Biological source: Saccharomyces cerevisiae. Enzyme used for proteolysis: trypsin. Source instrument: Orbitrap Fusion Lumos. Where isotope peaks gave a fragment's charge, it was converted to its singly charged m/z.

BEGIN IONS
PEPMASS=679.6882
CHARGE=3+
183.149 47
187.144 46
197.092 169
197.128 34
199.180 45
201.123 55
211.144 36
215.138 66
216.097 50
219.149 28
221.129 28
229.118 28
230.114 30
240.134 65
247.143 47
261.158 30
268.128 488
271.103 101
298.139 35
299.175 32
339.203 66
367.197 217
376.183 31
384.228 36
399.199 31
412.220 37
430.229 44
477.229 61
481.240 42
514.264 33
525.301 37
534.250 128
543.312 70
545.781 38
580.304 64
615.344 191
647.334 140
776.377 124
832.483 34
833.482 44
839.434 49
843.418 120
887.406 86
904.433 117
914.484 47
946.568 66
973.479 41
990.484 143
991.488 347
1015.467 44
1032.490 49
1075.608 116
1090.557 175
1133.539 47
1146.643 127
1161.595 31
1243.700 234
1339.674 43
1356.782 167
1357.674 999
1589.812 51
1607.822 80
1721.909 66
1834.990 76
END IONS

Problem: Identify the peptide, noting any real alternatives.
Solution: LTSQILTFTQQELGTNDK (0.99)

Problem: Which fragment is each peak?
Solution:
mz,ion
376.183,y3
477.229,y4
534.250,y5
647.334,y6
776.377,y7
904.433,y8
1032.490,y9
1133.539,y10
1607.822,y14
215.138,b2
430.229,b4
543.312,b5
230.114,y4-H2O++
887.406,y8-NH3
1015.467,y9-NH3
1589.812,y14-H2O
197.128,b2-H2O
412.220,b4-H2O
525.301,b5-H2O
187.144,a2

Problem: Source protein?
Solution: Uncharacterized membrane protein YHL071W (YHL017W, P38745), residues 130 to 147.

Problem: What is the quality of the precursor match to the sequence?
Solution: Taking 679.6881 as the calculated m/z, the error equals +0.1 ppm.

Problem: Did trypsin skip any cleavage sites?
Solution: None were missed.